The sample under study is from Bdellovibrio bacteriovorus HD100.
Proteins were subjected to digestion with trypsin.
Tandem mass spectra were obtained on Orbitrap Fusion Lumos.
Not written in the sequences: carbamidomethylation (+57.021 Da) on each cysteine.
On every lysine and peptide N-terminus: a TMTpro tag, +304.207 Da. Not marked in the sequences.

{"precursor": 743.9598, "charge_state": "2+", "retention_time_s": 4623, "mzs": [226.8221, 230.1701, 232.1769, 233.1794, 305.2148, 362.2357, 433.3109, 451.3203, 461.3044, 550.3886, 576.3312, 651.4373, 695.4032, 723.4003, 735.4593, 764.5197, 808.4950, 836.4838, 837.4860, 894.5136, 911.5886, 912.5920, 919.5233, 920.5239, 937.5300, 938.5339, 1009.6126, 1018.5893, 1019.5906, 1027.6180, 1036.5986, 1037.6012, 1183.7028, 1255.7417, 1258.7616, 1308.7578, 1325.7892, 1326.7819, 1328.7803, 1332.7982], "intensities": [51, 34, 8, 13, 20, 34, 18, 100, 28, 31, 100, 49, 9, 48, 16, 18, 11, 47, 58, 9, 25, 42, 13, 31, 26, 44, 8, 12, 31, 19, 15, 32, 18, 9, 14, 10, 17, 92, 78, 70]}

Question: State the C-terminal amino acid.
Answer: Lysine, written K.

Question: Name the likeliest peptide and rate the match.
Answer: GVDFLTVK [99%]

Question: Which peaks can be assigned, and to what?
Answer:
mz,ion
451.32,y1
550.39,y2
651.44,y3
764.52,y4
911.59,y5
362.24,b1
461.30,b2
576.33,b3
723.40,b4
836.48,b5
937.53,b6
1036.60,b7
919.52,b6-18
1018.59,b7-18
433.31,a2
695.40,a4
305.21,whole tag

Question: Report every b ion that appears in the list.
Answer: b1, b2, b3, b4, b5, b6 and b7.

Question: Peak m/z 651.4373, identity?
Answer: m/z 651.4373 corresponds to y3, i.e. the last 3 residues (TVK), charge 1+.

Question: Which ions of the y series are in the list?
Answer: y1, y2, y3, y4 and y5.